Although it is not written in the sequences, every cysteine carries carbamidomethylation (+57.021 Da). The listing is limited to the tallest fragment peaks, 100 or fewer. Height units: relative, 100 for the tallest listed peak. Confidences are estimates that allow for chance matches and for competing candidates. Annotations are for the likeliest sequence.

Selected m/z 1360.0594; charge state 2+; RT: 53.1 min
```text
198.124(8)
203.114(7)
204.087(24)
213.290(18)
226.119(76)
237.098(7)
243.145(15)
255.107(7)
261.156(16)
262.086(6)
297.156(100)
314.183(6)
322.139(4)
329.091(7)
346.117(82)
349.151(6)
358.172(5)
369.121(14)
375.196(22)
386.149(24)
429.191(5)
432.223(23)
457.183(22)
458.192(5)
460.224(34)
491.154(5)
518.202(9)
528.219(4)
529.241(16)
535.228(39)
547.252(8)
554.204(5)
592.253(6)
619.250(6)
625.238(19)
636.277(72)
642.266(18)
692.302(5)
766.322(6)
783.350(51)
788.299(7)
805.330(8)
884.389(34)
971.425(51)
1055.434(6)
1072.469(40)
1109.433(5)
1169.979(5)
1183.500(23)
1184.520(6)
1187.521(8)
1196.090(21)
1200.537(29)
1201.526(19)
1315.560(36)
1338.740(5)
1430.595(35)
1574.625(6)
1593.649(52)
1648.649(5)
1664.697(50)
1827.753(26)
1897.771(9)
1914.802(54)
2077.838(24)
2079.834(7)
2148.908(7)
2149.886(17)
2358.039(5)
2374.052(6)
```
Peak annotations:
PQA internal 297.156
b3+ 346.117
PQ internal 226.119
y5+ 636.277
y16+ 1914.802
y13+ 1593.649
y8+ 971.425
y6+ 783.350
y14+ 1664.697
y9+ 1072.469
y4+ 535.228
y11+ 1315.560
y12+ 1430.595
y7+ 884.389
y10+ 1200.537
y15+ 1827.753
CPQ internal 386.149
y17+ 2077.838
y10-NH3+ 1183.500
y3+ 375.196
ACPQ internal 457.183
b6-NH3+ 625.238
b6+ 642.266
y2+ 261.156
y2-H2O+ 243.145
y4-NH3+ 518.202
y16-NH3+ 1897.771
b7+ 805.330
PQ-CO internal 198.124
PQAYS internal 547.252
y20++ 1187.521
b3-NH3+ 329.091
b7-NH3+ 788.299
y18+ 2148.908
TC internal 262.086
y5-NH3+ 619.250
b9+ 1055.434
y6-NH3+ 766.322
b10-NH3+ 1109.433
b5-NH3+ 554.204
y3-NH3+ 358.172
AYS internal 322.139
Peptide: NACPQAYSYAYDDQTSTFTCNNK
Confidence: 0.99
Mods: only the fixed ones; Calculated mass: 2718.0962 Da; Precursor mass error: +2.9 ppm; Share of listed intensity explained: 79%; Bonds covered: 18 of 22; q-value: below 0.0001; From protein: Thaumatin-like protein (DPMN_098697, A0A9D4LCL7); Position in protein: 206-228; Taxon: Dreissena polymorpha

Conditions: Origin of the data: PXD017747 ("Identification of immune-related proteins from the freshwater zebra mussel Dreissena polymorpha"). The analysed material came from Dreissena polymorpha. Proteins were cut into peptides with trypsin. Instrument used: Q Exactive HF.